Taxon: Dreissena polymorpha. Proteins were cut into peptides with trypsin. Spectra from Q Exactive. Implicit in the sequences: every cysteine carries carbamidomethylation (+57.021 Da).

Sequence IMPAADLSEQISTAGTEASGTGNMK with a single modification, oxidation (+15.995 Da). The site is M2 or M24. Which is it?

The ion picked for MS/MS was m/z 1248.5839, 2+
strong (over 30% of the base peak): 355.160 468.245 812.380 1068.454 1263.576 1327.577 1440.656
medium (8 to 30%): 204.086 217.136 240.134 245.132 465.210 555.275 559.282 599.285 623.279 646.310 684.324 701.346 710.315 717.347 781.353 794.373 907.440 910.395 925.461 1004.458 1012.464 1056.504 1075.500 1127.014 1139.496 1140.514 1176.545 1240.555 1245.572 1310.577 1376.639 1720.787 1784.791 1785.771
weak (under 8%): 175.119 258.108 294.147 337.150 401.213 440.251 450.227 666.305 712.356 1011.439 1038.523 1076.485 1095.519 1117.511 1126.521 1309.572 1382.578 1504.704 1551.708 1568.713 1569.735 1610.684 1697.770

For y11 at 1068.454, y14 at 1327.577 and y15 at 1440.656, M24 gives a match and placement on M2 gives none. The site is M24, that is, IMPAADLSEQISTAGTEASGTGNM(ox)K.

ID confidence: secure
Ions assigned: a2 (217.14); int. PAA (240.13); b2 (245.13); int. EQ (258.11); y2 (294.15); int. PAAD (355.16); y4-CH4SO (401.21); y4 (465.21); int. PAADL (468.25); int. PAADLS (555.28); y6-CH4SO (559.28); b6 (599.29); y6 (623.28); y7-CH4SO (646.31); y7 (710.32); b7 (712.36); y8-CH4SO (717.35); y8 (781.35); y9 (910.40); y11-CH4SO (1004.46); y10 (1011.44); b10 (1056.50); y11 (1068.45); y12-CH4SO (1075.50); y23-H2O(2+) (1117.51); y23(2+) (1126.52); y23(2+) 13C (1127.01); y12 (1139.50); y13-CH4SO (1176.55); y13 (1240.56); y14-CH4SO (1263.58); y14-H2O (1309.57); y14-H2O 13C (1310.58); y14 (1327.58); y15 (1440.66); y16-NH3 (1551.71); y16 (1568.71); b16-NH3 (1569.74); y17 (1697.77); y18-CH4SO (1720.79); y18 (1784.79)